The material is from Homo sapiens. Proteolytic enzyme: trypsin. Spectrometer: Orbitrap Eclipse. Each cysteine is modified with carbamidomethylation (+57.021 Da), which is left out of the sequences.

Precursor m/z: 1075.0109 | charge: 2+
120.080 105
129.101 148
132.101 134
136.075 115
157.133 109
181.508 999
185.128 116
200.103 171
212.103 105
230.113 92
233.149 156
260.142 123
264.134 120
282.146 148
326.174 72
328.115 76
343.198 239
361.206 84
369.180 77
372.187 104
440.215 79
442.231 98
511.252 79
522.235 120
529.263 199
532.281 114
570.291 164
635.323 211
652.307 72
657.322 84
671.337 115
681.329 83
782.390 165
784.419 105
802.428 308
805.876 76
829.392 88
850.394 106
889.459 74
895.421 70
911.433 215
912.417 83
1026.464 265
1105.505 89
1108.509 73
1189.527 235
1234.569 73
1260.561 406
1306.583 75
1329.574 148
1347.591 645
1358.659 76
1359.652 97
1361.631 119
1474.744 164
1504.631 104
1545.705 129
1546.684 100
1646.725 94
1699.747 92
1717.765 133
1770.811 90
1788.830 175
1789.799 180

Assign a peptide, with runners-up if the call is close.
1. MKFDIFEDYASPTTAAQTL: 99%

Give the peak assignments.
- F immonium, 120.080
- y1, 132.101
- Y immonium, 136.075
- int AQ, 200.103
- int QT-H2O, 212.103
- int QT, 230.113
- y2, 233.149
- b2, 260.142
- y3-H2O, 343.198
- y3, 361.206
- int TAAQ, 372.187
- int PTTAA, 442.231
- b4, 522.235
- int PTTAAQ, 570.291
- b5, 635.323
- b6, 782.390
- y8-H2O, 784.419
- y8, 802.428
- b15-H2O++, 850.394
- y9, 889.459
- b7, 911.433
- b8, 1026.464
- b9, 1189.527
- b10, 1260.561
- b11-H2O, 1329.574
- b11, 1347.591
- b13, 1545.705
- b14, 1646.725
- b15-H2O, 1699.747
- b15, 1717.765
- b16-H2O, 1770.811
- b16, 1788.830